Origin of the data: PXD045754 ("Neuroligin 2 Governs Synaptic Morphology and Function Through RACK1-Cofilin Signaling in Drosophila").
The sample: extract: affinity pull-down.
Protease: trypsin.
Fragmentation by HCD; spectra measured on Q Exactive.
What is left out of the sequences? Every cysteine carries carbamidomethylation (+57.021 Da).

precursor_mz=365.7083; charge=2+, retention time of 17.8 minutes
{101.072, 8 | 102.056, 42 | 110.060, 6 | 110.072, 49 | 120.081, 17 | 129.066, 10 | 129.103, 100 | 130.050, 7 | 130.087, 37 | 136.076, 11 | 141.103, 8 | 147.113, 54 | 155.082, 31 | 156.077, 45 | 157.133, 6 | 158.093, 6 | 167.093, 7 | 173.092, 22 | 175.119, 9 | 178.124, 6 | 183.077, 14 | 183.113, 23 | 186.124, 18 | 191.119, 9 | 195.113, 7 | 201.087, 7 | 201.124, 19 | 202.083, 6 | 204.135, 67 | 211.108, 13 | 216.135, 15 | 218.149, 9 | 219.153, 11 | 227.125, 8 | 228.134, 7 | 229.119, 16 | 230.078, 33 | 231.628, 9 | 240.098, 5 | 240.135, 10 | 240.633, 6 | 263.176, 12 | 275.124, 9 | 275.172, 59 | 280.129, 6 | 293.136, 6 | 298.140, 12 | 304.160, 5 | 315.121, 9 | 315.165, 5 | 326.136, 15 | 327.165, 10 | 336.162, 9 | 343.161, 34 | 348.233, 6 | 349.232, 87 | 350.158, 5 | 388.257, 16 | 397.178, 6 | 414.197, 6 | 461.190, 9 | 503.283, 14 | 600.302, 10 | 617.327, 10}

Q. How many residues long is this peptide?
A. A total of 7 residues.

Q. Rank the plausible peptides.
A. LNDLAGK
Confidence: 0.99
Competing matches: none

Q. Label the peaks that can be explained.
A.
147.113	y1+
204.135	y2+
275.172	y3+
388.257	y4+
503.283	y5+
617.327	y6+
228.134	b2+
343.161	b3+
129.103	y1-H2O+
130.087	y1-NH3+
186.124	y2-H2O+
600.302	y6-NH3+
211.108	b2-NH3+
326.136	b3-NH3+
315.165	a3+
414.197	internal NDLA

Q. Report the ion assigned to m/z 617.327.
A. Assignment for m/z 617.327: y6+, i.e. the last 6 residues (NDLAGK), charge 1+.

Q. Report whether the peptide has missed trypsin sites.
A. The peptide contains none.